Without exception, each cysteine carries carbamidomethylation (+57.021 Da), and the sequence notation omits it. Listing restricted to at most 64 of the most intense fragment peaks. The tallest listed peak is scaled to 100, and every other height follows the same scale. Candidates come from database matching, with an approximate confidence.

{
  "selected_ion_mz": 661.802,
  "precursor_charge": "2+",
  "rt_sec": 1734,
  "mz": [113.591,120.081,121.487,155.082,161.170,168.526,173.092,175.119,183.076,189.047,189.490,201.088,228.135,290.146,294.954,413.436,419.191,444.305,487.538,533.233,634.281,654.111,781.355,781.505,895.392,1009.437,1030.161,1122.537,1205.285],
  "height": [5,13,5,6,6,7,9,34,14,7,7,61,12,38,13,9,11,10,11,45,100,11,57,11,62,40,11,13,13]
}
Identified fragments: imm F 120.081, a2 173.092, y1 175.119, b2-18 183.076, b2 201.088, int. LN 228.135, y2 290.146, y3 419.191, y4 533.233, y5 634.281, y6 781.355, y7 895.392, y8 1009.437
Suggested sequence: EALNNFTNEDR (confident)
Mods: none
Molecular formula: C54H83N17O22
Monoisotopic mass: 1321.5899 Da
Source protein: E3 ubiquitin-protein ligase HECTD3 (HECTD3, Q5T447)
Position in protein: 775-785
Species: Homo sapiens
Residues the ladder does not order: E1-A2

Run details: Taxonomy: Homo sapiens. The spectra were recorded with HCD fragmentation.